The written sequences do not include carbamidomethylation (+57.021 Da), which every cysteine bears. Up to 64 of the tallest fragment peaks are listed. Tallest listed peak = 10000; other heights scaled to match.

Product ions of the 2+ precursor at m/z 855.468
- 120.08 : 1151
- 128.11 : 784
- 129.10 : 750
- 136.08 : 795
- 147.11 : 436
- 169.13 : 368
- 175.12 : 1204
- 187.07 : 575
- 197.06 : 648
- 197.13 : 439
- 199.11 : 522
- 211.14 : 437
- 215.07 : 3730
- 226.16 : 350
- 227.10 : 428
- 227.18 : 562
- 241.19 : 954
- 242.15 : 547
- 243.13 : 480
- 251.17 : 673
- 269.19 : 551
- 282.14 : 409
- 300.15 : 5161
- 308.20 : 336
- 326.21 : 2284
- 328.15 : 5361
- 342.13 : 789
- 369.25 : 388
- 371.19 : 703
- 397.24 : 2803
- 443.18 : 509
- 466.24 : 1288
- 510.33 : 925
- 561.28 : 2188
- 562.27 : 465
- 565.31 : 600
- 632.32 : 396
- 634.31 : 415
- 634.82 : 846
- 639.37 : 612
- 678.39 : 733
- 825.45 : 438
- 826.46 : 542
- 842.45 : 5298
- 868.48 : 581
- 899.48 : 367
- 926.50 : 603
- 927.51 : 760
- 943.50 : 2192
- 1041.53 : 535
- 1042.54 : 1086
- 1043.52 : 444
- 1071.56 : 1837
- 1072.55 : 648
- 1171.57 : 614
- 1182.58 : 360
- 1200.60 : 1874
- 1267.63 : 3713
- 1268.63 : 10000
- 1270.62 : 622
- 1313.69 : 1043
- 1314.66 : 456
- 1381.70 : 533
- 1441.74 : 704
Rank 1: [+42.0106]-LIQKNQCHITRTR
ID confidence: very likely, 90%
Modifications: acetylation on the N-terminus | Calculated mass: 1708.9155 Da | Matched intensity: 12% | Cleavages seen: 3 of 12 | Organism: Mus musculus | Measured neutral mass: 1708.921 Da | Stretches of unproven order: L1-I2, K4-T12
Peak labels: 128.11 (a1), 175.12 (y1), 241.19 (a2), 251.17 (b2-H2O), 269.19 (b2), 369.25 (a3), 397.24 (b3), 1313.69 (y10), 1441.74 (y11)

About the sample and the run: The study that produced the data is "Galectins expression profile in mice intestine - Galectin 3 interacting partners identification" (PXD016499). This one is from Mus musculus. Experimental condition: strain: C57BL/6; material: jejunum enterocytes. Peptides were produced with trypsin as the protease. Fragmentation = HCD.